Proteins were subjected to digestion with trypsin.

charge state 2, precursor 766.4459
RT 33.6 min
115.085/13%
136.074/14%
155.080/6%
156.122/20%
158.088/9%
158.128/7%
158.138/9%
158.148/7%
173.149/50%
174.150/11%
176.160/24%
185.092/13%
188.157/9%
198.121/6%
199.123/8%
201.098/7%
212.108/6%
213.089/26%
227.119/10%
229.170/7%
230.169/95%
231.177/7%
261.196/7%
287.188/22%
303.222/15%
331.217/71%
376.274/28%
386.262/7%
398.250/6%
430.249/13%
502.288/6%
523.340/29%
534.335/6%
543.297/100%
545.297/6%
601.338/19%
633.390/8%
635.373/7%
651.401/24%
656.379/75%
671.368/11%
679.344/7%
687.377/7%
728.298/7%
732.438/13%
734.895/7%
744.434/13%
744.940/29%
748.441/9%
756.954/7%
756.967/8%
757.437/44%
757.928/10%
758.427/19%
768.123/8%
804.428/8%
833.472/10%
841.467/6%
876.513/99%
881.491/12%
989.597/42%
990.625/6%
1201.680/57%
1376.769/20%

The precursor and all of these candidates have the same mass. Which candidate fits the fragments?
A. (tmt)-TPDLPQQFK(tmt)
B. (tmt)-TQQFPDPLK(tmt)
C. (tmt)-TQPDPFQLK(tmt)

The answer is A. The b and y ion matches total 11 for A, 4 for B and 5 for C.

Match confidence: 99%
Fragment assignments: y1+ (376.274) | y2+ (523.340) | y3+ (651.401) | y5+ (876.513) | y6+ (989.597) | y8+ (1201.680) | y8++ (601.338) | b1+ (331.217) | b3+ (543.297) | b4+ (656.379) | b6+ (881.491) | y3-H2O+ (633.390) | y5-NH3++ (430.249) | a1+ (303.222) | precursor-H2O++ (757.437) | precursor-NH3++ (757.928) | int. PDLPQQ (679.344) | intact tag (230.169)